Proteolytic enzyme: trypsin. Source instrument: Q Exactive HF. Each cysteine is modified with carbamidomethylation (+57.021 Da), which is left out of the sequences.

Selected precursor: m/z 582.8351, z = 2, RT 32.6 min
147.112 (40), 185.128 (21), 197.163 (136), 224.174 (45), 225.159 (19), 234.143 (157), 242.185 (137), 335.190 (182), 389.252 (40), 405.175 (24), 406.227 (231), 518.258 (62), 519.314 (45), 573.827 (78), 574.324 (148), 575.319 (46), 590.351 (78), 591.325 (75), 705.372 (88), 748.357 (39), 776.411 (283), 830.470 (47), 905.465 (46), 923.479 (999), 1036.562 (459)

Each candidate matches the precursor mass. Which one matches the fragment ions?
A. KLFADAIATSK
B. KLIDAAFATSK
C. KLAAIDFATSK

A, that is, KLFADAIATSK.

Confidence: confident, 99%
Annotated peaks: [(923.479, "y9"), (1036.562, "y10"), (776.411, "y8"), (406.227, "y4"), (335.190, "y3"), (234.143, "y2"), (574.324, "precursor-17^2"), (242.185, "b2"), (705.372, "y7"), (573.827, "precursor-18^2"), (590.351, "y6"), (830.470, "b8"), (905.465, "y9-18"), (575.319, "b5"), (224.174, "b2-18"), (519.314, "y5"), (147.112, "y1"), (389.252, "b3"), (405.175, "int FADA"), (185.128, "int AI"), (225.159, "b2-17")]